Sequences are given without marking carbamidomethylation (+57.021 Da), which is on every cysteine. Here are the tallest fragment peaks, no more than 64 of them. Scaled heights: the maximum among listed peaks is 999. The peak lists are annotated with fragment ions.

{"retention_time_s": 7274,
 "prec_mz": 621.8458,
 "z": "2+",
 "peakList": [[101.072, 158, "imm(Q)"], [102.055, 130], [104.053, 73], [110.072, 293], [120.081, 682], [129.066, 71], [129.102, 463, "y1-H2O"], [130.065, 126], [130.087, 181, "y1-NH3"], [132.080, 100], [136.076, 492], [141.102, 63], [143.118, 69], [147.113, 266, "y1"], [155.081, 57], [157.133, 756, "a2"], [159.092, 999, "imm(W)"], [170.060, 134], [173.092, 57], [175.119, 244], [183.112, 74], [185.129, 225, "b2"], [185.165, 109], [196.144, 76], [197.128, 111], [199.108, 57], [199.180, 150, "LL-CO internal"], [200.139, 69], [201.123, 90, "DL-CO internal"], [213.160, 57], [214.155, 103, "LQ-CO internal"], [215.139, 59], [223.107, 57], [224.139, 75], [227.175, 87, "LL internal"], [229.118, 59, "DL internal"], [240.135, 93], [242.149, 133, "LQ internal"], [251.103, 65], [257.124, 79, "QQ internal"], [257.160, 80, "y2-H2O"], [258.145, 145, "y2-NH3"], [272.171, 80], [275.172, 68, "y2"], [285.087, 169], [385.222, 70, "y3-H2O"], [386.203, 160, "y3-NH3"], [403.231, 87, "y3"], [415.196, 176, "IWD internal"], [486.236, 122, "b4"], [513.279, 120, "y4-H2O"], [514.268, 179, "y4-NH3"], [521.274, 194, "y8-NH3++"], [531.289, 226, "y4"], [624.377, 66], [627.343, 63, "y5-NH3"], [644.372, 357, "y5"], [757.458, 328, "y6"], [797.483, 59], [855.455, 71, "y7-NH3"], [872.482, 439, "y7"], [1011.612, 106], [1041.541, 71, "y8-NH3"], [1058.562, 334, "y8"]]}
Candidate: AIWDLLQQQK
Estimated confidence: near certain, 99%
Chemical formula: C57H91N15O16
Theoretical neutral mass: 1241.6768 Da
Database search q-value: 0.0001
Precursor neutral mass: 1241.677 Da

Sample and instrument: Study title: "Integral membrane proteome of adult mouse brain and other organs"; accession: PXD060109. Organism(s): Mus musculus. Experimental condition: genotype: wild type; material: spleen; extract: integral membrane fraction (carbonate-extracted); time: adult. For digestion, trypsin was used.